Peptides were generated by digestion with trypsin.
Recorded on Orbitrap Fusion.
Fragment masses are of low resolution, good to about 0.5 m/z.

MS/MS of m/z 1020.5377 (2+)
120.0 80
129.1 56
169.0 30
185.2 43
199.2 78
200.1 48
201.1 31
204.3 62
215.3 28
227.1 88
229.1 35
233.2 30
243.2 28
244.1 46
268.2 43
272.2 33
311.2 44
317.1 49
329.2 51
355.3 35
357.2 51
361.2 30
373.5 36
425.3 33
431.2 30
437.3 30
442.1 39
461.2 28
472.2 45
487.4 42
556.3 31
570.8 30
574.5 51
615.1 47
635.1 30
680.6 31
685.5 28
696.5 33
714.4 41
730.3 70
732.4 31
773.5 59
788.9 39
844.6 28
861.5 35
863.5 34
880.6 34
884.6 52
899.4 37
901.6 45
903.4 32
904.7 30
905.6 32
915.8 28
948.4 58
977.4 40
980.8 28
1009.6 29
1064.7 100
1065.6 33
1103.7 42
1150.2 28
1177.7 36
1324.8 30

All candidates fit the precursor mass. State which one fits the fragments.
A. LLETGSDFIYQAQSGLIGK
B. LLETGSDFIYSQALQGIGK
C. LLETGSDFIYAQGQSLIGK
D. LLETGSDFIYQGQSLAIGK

Candidate A. Matched ions (b and y): 11 for A, 9 for B, 8 for C and 9 for D.

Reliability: 0.99
Interpreted peaks:
y10: 1064.7
b2: 227.1
F immonium: 120.0
a2: 199.2
y2: 204.3
y8: 773.5
y6: 574.5
y9: 901.6
y5: 487.4
y11: 1177.7
b8: 863.5
y10 isotope: 1065.6
y12: 1324.8
y7-NH3: 685.5